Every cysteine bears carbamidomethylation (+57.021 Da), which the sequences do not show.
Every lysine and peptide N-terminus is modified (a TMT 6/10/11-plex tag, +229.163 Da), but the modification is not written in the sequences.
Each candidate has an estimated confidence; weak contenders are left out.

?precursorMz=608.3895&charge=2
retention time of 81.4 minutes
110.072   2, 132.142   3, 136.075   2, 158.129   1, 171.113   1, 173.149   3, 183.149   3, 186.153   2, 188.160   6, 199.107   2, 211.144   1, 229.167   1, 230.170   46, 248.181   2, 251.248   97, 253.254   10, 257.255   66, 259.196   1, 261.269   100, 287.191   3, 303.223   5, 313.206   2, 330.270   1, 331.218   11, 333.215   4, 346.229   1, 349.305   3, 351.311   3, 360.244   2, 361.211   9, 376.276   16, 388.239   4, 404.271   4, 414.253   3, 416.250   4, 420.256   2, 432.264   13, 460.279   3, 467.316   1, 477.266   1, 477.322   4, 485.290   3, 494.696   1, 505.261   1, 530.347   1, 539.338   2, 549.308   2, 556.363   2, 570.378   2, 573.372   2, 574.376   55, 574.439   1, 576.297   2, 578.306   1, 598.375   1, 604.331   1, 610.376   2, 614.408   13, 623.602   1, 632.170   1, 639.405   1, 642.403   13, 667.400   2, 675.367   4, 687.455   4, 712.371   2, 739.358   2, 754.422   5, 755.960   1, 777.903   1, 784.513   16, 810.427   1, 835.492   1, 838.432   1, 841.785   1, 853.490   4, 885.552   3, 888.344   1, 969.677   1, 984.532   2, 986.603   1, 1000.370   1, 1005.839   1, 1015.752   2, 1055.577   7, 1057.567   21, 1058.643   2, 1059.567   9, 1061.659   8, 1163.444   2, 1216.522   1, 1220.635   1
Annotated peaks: 230.170 = intact tag, 303.223 = a1, 331.218 = b1, 376.276 = y1, 404.271 = a2, 414.253 = b2-18, 432.264 = b2, 477.322 = y2, 556.363 = y3-18, 574.376 = y3, 614.408 = a4, 642.403 = b4, 687.455 = y4, 784.513 = y5, 885.552 = y6
Likeliest peptide: TTPLPTK
Posterior probability: 0.50
Other candidates: TTPIPTK, probability 0.50
Apparently also in the isolation window: MVSGAYK (2+, m/z 607.35): 460.279 = b2, 539.338 = y2, 604.331 = b4, 610.376 = y3, 667.400 = y4, 675.367 = b5, 838.432 = b6

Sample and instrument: organism=Mytilus galloprovincialis. Sample conditions: run type: fraction series; material: gills; mixed conditions: control, solvent control (acetone) and TDCPP 10 µg/L at 7 and 28 days; extract: high pH reversed-phase peptide fraction; fraction: fraction 6. The proteins had been digested by trypsin. Acquired on LTQ Orbitrap Elite.